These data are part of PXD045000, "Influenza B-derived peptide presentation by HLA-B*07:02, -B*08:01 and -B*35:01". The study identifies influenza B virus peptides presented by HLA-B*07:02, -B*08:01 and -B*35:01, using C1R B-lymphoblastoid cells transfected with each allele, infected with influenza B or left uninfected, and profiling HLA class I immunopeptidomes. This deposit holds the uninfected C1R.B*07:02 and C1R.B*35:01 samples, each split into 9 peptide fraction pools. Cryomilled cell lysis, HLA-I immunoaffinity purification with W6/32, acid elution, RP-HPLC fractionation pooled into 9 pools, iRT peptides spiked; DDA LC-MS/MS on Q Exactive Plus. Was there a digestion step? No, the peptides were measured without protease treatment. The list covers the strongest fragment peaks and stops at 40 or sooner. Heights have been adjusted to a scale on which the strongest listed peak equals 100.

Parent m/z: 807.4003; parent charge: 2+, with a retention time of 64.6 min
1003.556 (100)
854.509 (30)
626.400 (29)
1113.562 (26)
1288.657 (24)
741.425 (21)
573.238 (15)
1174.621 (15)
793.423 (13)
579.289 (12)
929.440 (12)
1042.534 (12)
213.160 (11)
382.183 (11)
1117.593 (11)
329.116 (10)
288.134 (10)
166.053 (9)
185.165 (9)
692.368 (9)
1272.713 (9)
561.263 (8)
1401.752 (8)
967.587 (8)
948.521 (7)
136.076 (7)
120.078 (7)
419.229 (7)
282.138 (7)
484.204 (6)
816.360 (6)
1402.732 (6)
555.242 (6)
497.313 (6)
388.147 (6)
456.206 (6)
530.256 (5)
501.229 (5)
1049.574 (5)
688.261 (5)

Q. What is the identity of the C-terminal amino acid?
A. The residue is methionine (M).

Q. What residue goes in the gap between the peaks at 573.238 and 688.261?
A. Delta = 115.023; match: aspartate (D) (residue mass 115.027).

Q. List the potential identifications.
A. GTDNIALLKDPFYM[Oxidation], probability 99%

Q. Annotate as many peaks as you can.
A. y1 166.053; y2 329.116; y4 573.238; y5 688.261; y6 816.360; y7 929.440; y8 1042.534; y9 1113.562; b4 388.147; b5 501.229; b5-NH3 484.204; b6-NH3 555.242; immonium F 120.078; immonium Y 136.076

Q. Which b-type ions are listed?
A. b4 and b5.